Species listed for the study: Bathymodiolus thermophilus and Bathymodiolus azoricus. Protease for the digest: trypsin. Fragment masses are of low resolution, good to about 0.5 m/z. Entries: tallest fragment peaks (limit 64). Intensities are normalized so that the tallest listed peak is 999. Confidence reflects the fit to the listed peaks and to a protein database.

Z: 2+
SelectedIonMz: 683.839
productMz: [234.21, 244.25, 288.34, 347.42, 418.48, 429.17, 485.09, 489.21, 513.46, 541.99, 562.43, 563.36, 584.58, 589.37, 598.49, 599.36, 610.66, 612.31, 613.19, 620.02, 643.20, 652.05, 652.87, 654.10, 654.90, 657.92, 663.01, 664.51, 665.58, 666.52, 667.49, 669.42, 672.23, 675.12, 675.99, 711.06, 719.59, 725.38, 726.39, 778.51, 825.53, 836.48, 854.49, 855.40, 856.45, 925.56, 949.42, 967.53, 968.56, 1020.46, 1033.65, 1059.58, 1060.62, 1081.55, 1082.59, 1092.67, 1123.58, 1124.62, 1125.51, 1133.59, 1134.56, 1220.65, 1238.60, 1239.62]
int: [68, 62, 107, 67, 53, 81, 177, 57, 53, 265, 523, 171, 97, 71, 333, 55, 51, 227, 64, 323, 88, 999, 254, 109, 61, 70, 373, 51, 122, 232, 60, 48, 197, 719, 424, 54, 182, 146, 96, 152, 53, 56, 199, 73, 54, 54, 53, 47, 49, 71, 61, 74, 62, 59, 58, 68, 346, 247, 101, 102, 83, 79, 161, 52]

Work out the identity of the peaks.
234.21 → y2 +SK
347.42 → y3 +L
418.48 → y4 +A
489.21 → y5 +A
778.51 → y8 +SAM
925.56 → y9 +M[Oxidation]
1123.58 → y11 +PT
562.43 → y11++
1238.60 → y12 +D
244.25 → b2 +KD
589.37 → b5 +PTM[Oxidation]
949.42 → b9
1020.46 → b10 +A
1133.59 → b11 +L
620.02 → y12++ or y6
675.12 → prec-H2O++
1124.62 → y11 M+1
1134.56 → b11 M+1
1239.62 → y12 M+1

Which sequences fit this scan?
KDPTM[Oxidation]SAMAALSK
ID confidence: high